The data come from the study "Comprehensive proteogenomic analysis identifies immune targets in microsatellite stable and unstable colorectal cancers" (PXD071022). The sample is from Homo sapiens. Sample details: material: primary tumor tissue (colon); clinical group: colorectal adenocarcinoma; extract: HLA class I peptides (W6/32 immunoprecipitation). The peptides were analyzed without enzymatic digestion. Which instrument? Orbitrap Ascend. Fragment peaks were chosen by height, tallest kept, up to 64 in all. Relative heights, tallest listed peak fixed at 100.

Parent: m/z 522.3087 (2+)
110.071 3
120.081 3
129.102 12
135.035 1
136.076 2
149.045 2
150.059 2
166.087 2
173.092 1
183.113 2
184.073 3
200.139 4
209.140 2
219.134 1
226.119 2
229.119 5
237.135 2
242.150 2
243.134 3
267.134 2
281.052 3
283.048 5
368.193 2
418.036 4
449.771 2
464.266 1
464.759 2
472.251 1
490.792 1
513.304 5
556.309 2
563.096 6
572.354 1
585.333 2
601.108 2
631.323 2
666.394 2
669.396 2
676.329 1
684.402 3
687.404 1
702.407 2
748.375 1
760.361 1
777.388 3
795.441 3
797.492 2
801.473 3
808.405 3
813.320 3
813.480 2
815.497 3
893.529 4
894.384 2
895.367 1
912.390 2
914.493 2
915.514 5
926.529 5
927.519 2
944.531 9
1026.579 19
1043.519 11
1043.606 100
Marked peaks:
702.407 y6+
801.473 y7+
915.514 y8+
585.333 b5+
684.402 b6+
797.492 b7+
926.529 b8+
229.119 y2-H2O+
226.119 b2-NH3+
666.394 b6-H2O+
513.304 p-H2O++
1043.606 p+
Top hit: KNVDKVLEV, probability 90%
Modified residues: none
Calculated mass: 1042.6023 Da
Cleavages seen: 7 of 8
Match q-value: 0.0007
From protein: Cytosolic acyl coenzyme A thioester hydrolase (ACOT7, O00154)
Organism: Homo sapiens
Observed mass: 1042.603 Da
Order not shown by the fragments: D4-K5